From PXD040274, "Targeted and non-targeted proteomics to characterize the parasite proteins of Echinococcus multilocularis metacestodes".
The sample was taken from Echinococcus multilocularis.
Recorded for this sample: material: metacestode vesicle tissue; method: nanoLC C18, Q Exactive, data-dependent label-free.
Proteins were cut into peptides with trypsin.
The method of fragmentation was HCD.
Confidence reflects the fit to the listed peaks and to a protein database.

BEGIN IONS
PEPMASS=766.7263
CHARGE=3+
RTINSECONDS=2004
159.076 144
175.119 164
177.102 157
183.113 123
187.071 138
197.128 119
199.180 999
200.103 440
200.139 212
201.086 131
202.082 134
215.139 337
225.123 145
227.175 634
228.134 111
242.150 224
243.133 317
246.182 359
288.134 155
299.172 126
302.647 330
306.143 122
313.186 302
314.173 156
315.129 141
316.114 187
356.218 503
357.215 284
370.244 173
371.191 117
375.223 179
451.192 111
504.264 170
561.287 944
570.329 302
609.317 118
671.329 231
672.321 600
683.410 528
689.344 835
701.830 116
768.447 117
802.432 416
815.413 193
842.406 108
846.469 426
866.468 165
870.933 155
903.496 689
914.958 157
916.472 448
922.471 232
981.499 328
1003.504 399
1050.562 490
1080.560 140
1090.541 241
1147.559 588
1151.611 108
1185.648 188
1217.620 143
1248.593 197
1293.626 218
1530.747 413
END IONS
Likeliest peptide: KAGIAELYGFTGSSNIQGEEVK 0.99
Modifications: none
Calculated monoisotopic mass: 2297.1539 Da
Precursor mass error: +1.4 ppm
Share of listed intensity explained: 66%
Cleavages seen: 17 of 21
Peak labels: 561.287 = y5 | 689.344 = y6 | 903.496 = b9 | 672.321 = y6-NH3 | 1147.559 = y11 | 683.410 = b7 | 1050.562 = b10 | 916.472 = y8 | 846.469 = b8 | 802.432 = y7 | 1003.504 = y9 | 246.182 = y2 | 215.139 = int. EL-CO | 243.133 = int. EL | 570.329 = b6 | 313.186 = int. AGIA | 357.215 = y3-H2O | 1090.541 = y10 | 671.329 = y6-H2O | 242.150 = int. IQ | 200.139 = b2 | 1248.593 = y12 | 316.114 = int. GEE | 375.223 = y3 | 370.244 = b4 | 504.264 = y4 | 314.173 = int. IAE | 288.134 = int. GFT-H2O | 225.123 = int. EL-H2O | 159.076 = int. TG | 315.129 = int. QGE | 187.071 = int. GE | 202.082 = int. SN | 201.086 = int. AE | 299.172 = int. IQG | 183.113 = b2-NH3 | 306.143 = int. GFT | 371.191 = int. GIAE | 228.134 = int. NI | 1151.611 = b11
Likely also present: LLEIAQVPSEHVDEFTSVRK [z=3] - 227.175 = b2 | 356.218 = b3 | 866.468 = y7 | 981.499 = y8 | 1080.560 = y9 | 1217.620 = y10 | 1530.747 = y13